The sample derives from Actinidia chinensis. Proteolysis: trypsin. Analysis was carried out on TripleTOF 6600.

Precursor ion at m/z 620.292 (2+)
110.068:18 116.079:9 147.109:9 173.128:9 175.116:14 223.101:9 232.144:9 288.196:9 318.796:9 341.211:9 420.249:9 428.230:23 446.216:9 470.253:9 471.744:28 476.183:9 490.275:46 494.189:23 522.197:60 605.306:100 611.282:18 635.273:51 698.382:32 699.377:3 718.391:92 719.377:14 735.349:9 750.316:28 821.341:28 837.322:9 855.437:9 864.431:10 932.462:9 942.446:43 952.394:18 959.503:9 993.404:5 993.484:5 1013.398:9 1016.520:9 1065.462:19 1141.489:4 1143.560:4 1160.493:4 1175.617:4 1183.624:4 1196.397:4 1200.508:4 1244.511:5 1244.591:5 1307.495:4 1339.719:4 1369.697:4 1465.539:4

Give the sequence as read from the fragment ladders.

Precursor m/z 620.292, charge 2+, neutral mass 1238.569 Da.

The y ions, taken from the C-terminus, build up from water plus a proton (19.018):
y1 175.116: +156.098 = R
y? 490.275: +315.159 = unidentified residues
y? 605.306: +115.031 = D
y? 718.391: +113.085 = L/I
y? 855.437: +137.046 = H
Spacing between the final y ion and MH+: 384.14 = unidentified residues

b series, reading in from the N-terminus, initial value a proton (1.007):
b? 522.197: +521.190 = unidentified residues
b? 635.273: +113.076 = L/I
b? 750.316: +115.043 = D
b? 821.341: +71.025 = A
b? 952.394: +131.053 = M
b? 1065.462: +113.068 = L/I
(MH+ - H2O) less the final b ion: 156.10 = R

These steps get as far as [384.14]HLDAMLR, leaving the gaps open. L stands for leucine or isoleucine, which have the same mass.

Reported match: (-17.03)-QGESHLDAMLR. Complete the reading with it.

384.14 Da is (-17.03)-QGES, whose residues add up to 384.128.
The peptide's calculated mass is 1238.571 Da.

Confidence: 99%
Explained peaks:
y5 605.306
y6 718.391
b5 522.197
b6 635.273
y4 490.275
y8^2+ 471.744
b7 750.316
b8 821.341
y7^2+ 428.230
b10 1065.462
prec-H2O^2+ 611.282
b9 952.394
y1 175.116
y7 855.437